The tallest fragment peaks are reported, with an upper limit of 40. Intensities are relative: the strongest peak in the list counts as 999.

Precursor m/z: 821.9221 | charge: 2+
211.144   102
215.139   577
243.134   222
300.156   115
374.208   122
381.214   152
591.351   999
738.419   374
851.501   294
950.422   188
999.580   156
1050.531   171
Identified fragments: 591.351 [y5], 215.139 [a2], 738.419 [y6], 851.501 [y7], 243.134 [b2], 381.214 [y3], 374.208 [int. PLY], 300.156 [b3], 211.144 [int. PL]
Call: LEGESEFLFPLYAK
ID confidence: 0.90
Chemical formula: C79H115N15O23 | Mass error: +0.4 ppm | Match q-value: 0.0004 | From protein: Gamma-sarcoglycan (Sgcg, P82348)

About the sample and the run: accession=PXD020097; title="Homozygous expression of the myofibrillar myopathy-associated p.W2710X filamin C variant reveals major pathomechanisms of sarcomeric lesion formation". The sample under study is from Mus musculus. Laser microdissection of type I and II soleus fiber sarcoplasm; formic acid lysis, reduction/alkylation, tryptic digestion; ~200 ng peptides on UltiMate 3000 nano LC coupled to Q Exactive, label-free DDA; Mascot search, spectral counting. The sample: material: soleus muscle fiber sarcoplasm, laser-microdissected; extract: tryptic digest. Protease for the digest: trypsin. The instrument used was Q Exactive.